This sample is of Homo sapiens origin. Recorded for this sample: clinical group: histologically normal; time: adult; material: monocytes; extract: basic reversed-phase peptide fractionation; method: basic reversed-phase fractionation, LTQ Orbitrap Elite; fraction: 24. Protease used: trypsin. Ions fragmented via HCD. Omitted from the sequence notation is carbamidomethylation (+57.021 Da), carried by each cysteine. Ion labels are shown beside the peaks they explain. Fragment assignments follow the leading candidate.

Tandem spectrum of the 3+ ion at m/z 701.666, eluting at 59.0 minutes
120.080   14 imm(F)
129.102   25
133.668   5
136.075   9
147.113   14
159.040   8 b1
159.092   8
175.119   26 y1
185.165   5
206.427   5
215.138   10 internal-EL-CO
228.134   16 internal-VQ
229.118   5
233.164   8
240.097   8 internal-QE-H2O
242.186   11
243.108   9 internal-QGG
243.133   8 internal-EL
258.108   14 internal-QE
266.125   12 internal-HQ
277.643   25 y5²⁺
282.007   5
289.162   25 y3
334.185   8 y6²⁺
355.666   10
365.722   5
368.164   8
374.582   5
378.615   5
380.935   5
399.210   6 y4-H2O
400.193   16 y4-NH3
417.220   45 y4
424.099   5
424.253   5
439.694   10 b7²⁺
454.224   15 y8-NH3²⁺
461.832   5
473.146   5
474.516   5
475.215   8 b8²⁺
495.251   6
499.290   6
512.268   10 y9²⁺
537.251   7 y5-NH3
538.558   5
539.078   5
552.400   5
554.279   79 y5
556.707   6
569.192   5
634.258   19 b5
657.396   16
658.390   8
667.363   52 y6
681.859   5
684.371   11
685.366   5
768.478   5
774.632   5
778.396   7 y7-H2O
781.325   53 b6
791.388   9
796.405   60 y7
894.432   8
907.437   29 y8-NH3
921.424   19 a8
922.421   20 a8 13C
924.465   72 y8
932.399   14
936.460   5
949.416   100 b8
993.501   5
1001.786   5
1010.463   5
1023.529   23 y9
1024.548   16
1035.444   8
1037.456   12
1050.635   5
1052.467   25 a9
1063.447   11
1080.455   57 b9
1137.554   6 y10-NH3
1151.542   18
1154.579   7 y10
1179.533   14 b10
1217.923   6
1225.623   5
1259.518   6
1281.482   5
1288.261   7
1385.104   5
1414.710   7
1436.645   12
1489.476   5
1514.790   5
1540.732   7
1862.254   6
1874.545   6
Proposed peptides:
- (carb)-DGFRDFPAMVQELHQGGR: 0.99
Molecular formula: C90H135N29O28S
Calculated mass: 2101.9752 Da
Backbone bonds with an ion: 13 of 17
Taxon: Homo sapiens